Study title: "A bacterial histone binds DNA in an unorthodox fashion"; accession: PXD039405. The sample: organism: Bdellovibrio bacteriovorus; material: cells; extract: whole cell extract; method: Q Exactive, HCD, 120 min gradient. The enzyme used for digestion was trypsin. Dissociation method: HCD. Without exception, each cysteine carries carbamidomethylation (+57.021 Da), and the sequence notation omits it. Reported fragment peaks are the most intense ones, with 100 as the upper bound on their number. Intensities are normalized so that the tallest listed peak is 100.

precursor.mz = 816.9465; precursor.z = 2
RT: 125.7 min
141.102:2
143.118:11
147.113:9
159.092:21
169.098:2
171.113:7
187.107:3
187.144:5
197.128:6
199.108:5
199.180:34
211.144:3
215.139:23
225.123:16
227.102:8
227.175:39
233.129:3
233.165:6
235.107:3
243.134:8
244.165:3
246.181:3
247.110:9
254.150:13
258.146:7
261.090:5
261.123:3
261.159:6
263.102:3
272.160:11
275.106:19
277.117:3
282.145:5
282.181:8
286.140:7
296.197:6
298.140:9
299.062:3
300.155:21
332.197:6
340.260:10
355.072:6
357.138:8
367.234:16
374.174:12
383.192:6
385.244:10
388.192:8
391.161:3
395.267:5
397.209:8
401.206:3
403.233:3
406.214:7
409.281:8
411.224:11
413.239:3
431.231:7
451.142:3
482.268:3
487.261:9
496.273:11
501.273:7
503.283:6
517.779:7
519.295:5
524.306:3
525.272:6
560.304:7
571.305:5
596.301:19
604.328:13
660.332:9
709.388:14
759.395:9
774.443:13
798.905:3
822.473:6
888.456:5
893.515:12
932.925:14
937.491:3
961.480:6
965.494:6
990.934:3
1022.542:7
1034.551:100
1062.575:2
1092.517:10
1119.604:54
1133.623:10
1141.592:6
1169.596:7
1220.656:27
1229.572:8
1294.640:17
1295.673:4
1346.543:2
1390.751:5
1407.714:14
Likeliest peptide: ELGITPEALIAQSYK
Match confidence: 0.99
PTMs: none; Molecular formula: C74H121N17O24; Monoisotopic mass: 1631.8770 Da; Precursor error: +0.9 ppm; Bond coverage: 12 of 14; From protein: Methionine--tRNA ligase (metG, Q6MMA3); Protein positions: 64-78; Residues whose order the peaks leave open: E1-L2, S13-Y14
Fragment ions:
147.11	y1
397.21	y3
525.27	y4
596.30	y5
709.39	y6
822.47	y7
893.52	y8
1022.54	y9
1119.60	y10
560.30	y10²⁺
1220.66	y11
1390.75	y13
243.13	b2
300.16	b3
413.24	b4
403.23	y7-NH3²⁺
225.12	b2-H2O
282.15	b3-H2O
496.27	b5-H2O
215.14	a2
272.16	a3
385.24	a4
298.14	internal PEA
411.22	internal PEAL
524.31	internal PEALI
Probable co-eluting peptide: DGLWDPYNNFHMGNAAEICVK/3 at m/z 817.70, with y2 246.18, b3 286.14, y3 406.21, y4 519.30, y9 961.48, y10 1092.52, y11 1229.57